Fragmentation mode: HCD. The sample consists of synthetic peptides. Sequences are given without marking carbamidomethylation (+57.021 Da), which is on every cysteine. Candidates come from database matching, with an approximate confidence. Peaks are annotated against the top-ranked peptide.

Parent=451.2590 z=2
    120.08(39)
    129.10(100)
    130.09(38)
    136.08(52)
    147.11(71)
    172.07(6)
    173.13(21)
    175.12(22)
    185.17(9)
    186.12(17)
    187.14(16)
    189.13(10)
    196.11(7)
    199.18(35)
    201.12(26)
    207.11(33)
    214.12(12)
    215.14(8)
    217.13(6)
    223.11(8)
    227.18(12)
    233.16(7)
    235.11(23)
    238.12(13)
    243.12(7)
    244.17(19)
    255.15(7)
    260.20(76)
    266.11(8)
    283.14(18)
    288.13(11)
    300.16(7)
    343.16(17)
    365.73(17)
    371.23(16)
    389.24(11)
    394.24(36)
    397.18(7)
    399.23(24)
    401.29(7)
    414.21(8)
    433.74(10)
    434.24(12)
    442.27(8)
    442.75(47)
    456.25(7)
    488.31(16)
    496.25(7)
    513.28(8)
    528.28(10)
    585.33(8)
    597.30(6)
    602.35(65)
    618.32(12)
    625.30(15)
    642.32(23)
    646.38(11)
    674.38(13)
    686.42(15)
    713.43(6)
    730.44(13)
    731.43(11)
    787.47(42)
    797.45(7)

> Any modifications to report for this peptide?
The answer is no.

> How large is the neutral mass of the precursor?
The m/z less the proton mass (1.00728), all multiplied by 2, is 900.503 Da.

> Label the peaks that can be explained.
m/z 129.10: y1-H2O
m/z 130.09: y1-NH3
m/z 147.11: y1
m/z 172.07: b2
m/z 186.12: internal-GK
m/z 214.12: internal-NV
m/z 260.20: y2
m/z 283.14: b3-NH3
m/z 300.16: b3
m/z 343.16: internal-NVE
m/z 365.73: y6²⁺
m/z 371.23: y3-H2O
m/z 389.24: y3
m/z 394.24: y7²⁺
m/z 397.18: b4-NH3
m/z 414.21: b4
m/z 442.75: precursor-NH3²⁺
m/z 488.31: y4
m/z 496.25: b5-NH3
m/z 513.28: b5
m/z 585.33: y5-NH3
m/z 602.35: y5
m/z 625.30: b6-NH3
m/z 642.32: b6
m/z 713.43: y6-NH3
m/z 730.44: y6
m/z 787.47: y7

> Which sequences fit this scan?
{"NGKNVELK": "99%"}

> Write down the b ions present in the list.
b2, b3, b4, b5 and b6.